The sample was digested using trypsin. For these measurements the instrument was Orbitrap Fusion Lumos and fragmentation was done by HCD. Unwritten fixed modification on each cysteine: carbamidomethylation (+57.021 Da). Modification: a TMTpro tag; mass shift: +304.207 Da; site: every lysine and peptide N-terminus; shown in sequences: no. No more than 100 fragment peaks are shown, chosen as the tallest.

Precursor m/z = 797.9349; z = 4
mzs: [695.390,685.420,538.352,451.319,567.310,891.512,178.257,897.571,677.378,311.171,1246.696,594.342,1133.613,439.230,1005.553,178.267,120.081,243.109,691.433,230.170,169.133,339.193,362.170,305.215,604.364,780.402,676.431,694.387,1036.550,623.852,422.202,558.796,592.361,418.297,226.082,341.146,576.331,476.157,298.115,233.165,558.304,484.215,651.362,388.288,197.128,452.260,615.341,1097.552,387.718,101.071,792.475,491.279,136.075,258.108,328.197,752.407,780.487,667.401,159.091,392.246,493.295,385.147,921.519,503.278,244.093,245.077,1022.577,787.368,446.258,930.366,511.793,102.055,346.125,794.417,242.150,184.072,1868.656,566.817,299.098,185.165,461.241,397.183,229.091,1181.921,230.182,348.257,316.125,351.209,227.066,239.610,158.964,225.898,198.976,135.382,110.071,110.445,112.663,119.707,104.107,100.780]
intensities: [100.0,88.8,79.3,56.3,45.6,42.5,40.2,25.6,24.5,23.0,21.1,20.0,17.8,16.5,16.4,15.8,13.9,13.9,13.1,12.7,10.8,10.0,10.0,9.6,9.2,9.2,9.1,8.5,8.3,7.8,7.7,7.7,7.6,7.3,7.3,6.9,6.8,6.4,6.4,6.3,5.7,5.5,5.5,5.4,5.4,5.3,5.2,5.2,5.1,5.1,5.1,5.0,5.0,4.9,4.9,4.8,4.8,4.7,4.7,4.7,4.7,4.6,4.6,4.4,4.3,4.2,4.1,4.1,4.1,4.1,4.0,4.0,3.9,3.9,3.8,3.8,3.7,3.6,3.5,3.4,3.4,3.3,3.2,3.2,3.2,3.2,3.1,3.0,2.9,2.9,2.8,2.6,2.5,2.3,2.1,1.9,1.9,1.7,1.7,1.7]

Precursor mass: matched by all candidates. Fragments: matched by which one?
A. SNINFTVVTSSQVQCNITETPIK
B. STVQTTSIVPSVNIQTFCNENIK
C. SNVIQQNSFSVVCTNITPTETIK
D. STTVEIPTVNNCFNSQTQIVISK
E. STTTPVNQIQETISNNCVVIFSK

Best fit: E
Matched ions (b and y): 2 for A, 5 for B, 2 for C, 5 for D and 12 for E.

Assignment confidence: 0.99
Labelled peaks:
m/z 101.071: imm Q
m/z 102.055: imm E
m/z 120.081: imm F
m/z 169.133: internal PV-CO
m/z 197.128: internal PV
m/z 229.091: internal NN
m/z 242.150: internal QI
m/z 243.109: internal NQ
m/z 258.108: internal QE
m/z 298.115: internal SNN-H2O
m/z 305.215: whole tag
m/z 311.171: internal PVN
m/z 316.125: internal SNN
m/z 392.246: b1
m/z 439.230: internal PVNQ
m/z 451.319: y1
m/z 476.157: internal SNNC
m/z 493.295: b2
m/z 538.352: y2
m/z 576.331: b3-H2O
m/z 594.342: b3
m/z 677.378: b4-H2O
m/z 685.420: y3
m/z 695.390: b4
m/z 780.487: y4-H2O
m/z 891.512: b6
m/z 897.571: y5
m/z 1005.553: b7
m/z 1133.613: b8
m/z 1246.696: b9